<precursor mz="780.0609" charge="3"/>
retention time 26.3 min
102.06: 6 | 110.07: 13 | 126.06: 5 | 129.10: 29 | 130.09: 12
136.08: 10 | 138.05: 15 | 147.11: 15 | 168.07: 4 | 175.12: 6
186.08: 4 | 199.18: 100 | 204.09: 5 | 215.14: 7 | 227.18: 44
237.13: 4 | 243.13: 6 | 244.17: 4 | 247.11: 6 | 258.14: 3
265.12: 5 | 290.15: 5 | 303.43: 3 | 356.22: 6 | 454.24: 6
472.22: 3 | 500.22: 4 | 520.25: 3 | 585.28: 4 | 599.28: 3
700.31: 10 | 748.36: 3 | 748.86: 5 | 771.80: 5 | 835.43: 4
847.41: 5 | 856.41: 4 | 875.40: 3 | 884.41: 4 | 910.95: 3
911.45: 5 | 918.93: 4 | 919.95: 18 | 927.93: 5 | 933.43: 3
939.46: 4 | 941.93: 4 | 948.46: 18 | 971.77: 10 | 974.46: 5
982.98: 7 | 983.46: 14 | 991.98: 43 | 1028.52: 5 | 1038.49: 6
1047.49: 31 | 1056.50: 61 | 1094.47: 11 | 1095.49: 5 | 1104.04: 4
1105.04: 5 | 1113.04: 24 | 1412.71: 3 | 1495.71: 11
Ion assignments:
147.11  y1 +K
1495.71  y13
748.36  y13++
919.95  y16++ +PFV
948.46  y17++ +G
991.98  y18++ +S
1056.50  y19++ +E
1113.04  y20++ +L
227.18  b2 +IL
356.22  b3 +E
129.10  y1-H2O
130.09  y1-NH3
910.95  y16-H2O++
939.46  y17-H2O++
982.98  y18-H2O++
983.46  y18-NH3++
1047.49  y19-H2O++
1104.04  y20-H2O++
199.18  a2
215.14  int LE-CO
243.13  int LE
454.24  int KTSH
102.06  immonium E
110.07  immonium H
748.86  y13++ isotope
911.45  y16-H2O++ isotope
Sequences that fit: {"ILESGPFVSCVKKTSHM(ox)DCIK": "85%", "ILESGPFVSCVKKTSH(ox)MDCIK": "5%"}
The fragments leave the site open.
Modifications: oxidation on M17 | Share of listed intensity explained: 72% | From protein: Serotransferrin (TF, Q29443) | Precursor neutral mass: 2337.161 Da | Residues whose order the peaks leave open: P6-V8, S9-I20

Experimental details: Organisms in this study: Homo sapiens and Mycobacterium tuberculosis H37Rv. Sample conditions: material: exhaled breath condensate; extract: total protein, trypsin digest. The proteins underwent trypsin digestion. Measured on Q Exactive HF-X.